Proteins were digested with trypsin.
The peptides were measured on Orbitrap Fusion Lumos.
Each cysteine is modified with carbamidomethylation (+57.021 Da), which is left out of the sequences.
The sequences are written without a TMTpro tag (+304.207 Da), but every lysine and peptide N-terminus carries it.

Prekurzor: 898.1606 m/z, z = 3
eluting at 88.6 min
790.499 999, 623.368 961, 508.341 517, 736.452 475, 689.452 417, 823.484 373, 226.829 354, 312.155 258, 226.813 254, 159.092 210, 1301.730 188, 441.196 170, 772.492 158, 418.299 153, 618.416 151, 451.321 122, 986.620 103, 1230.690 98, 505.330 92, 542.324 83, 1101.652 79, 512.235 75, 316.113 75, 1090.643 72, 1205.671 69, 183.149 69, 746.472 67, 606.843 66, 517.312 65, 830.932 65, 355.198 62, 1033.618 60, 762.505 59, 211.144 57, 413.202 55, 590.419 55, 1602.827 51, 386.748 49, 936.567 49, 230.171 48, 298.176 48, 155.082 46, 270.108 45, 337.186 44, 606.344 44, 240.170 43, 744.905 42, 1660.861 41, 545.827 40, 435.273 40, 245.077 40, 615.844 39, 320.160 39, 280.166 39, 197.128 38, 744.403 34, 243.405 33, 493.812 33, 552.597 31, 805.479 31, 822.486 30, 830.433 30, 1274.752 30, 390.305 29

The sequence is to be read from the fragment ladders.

A precursor at m/z 898.1606 with charge 3+ means a neutral mass of 2691.460 Da.

Stepping through the y ions from the C-terminus, beginning from water plus a proton (19.018):
y1 451.321: +432.303 = K(+304.21)
y2 508.341: +57.020 = G
y3 623.368: +115.027 = maybe D
y4 736.452: +113.084 = L/I
y5 823.484: +87.032 = S
y6 936.567: +113.083 = L/I
y7 1033.618: +97.051 = P
y8 1090.643: +57.025 = G
y9 1205.671: +115.028 = D
MH+ - last y ion: 1486.80 = unidentified residues

b ladder (N-terminus first), start = proton (1.007):
b1 418.299: +417.292 = L/I with the terminal +304.21
b2 505.330: +87.031 = S
b3 618.416: +113.086 = L/I
b4 689.452: +71.036 = A
b5 790.499: +101.047 = T
b7 986.620: +196.121 = a gap that fits P + V (order open)
b8 1101.652: +115.032 = D
b9 1230.690: +129.038 = E
b10 1301.730: +71.040 = A
b12 1602.827: +301.097 = a gap that fits D + W (order open)

From b 1301.730, y 1205.671 and the neutral mass: 186.07 = W

Partial sequence: LSLAT[gap 196.121]DEAWDGPLSL[gap 115.027]GK. Leu and Ile weigh the same, so both are written L.

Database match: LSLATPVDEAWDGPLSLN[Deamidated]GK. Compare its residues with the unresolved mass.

196.121: PV, 196.121 by calculation
115.027: N[Deamidated], 115.027 by calculation
Calculated mass 2691.462 Da; observed 2691.460 Da.

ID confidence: 99%
Interpreted peaks:
451.321 → y1
508.341 → y2
623.368 → y3
736.452 → y4
823.484 → y5
936.567 → y6
1033.618 → y7
517.312 → y7^2
1090.643 → y8
545.827 → y8^2
1205.671 → y9
418.299 → b1
505.330 → b2
618.416 → b3
689.452 → b4
790.499 → b5
986.620 → b7
1101.652 → b8
1230.690 → b9
1301.730 → b10
1602.827 → b12
606.344 → y3-NH3
805.479 → y5-H2O
772.492 → b5-H2O
390.305 → a1
590.419 → a3
762.505 → a5
155.082 → internal GP
183.149 → internal PL-CO
197.128 → internal PV
211.144 → internal PL
245.077 → internal DE
270.108 → internal DGP
280.166 → internal TPV-H2O
298.176 → internal TPV
312.155 → internal PVD
316.113 → internal DEA
355.198 → internal GPLS
413.202 → internal TPVD
441.196 → internal PVDE
512.235 → internal PVDEA
159.092 → imm(W)